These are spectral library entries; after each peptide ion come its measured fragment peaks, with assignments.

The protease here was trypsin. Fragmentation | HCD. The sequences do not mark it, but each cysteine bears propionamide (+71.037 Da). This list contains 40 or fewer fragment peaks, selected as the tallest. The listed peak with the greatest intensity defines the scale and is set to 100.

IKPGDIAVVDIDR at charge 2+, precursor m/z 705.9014
102.055 2
120.081 9
129.102 100
130.086 3
136.076 9
147.112 2
155.081 5 int(PG)
175.119 14 y1+
181.097 4
185.092 3
197.164 3
209.092 4
212.103 4
242.187 8 b2+
270.108 19 int(PGD)
311.171 4
355.198 10
377.182 3
383.193 8 int(PGDI)
403.229 9 y3+
414.270 5
426.236 3
448.218 3
454.233 7
518.257 4 y4+
553.296 4 int(PGDIAV)
585.309 7 y11++
617.325 10 y5+
716.392 11 y6+
756.426 10
780.469 2
787.430 19 y7+
828.457 5
900.513 9 y8+
914.485 3
1015.535 4 y9+
1072.568 8 y10+
1073.556 3
1169.615 57 y11+
1169.922 2
Probability correct: 99%

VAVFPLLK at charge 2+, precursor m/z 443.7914
70.066 6 imm P
72.078 2
72.081 100 imm V
84.081 3 imm K-NH3
86.097 12 imm L/I
120.081 10 imm F
129.102 3 y1-H2O+
130.086 2 y1-NH3+
143.118 42 a2+
147.113 3 y1+
171.112 33 b2+
171.129 1
175.119 2
183.149 4 int(PL-CO)
201.124 1
211.145 8 int(PL)
217.133 2 int(FP-CO)
219.148 5 int(VF-CO)
225.159 2
242.186 2 a3+
245.129 1 int(FP)
247.144 5 int(VF)
260.197 9 y2+
270.182 3 b3+
301.254 2
324.230 6 int(PLL)
344.198 3 int(VFP)
358.213 4 int(FPL)
373.280 2 y3+
452.324 1 y4-H2O+
457.281 1 int(VFPL)
470.333 32 y4+
470.409 1
494.338 1
570.363 2
599.392 1
617.403 9 y5+
641.399 1
716.472 8 y6+
787.504 4 y7+
Probability correct: 99%

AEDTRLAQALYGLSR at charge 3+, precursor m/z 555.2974
120.081 54
129.102 47
130.086 19
136.076 50 imm Y
144.081 100
147.113 26
155.081 14
157.133 15
159.076 12
159.092 13
171.092 48
173.092 22 a2+
175.119 43 y1+
182.060 12
185.129 10
185.165 11
187.071 13
199.180 24
201.086 14 b2+
201.122 12
204.135 10
229.154 53
270.160 19
289.160 11 y5-H2O++
298.153 21
369.191 21
432.256 31 y4+
595.317 53 y5+
628.340 60
682.387 11
708.404 14 y6+
732.400 12 y13++
757.383 10 b7+
812.462 62
821.453 12
885.440 10 b8+
911.528 21
949.510 11
956.476 20 b9+
966.536 41
Probability correct: 99%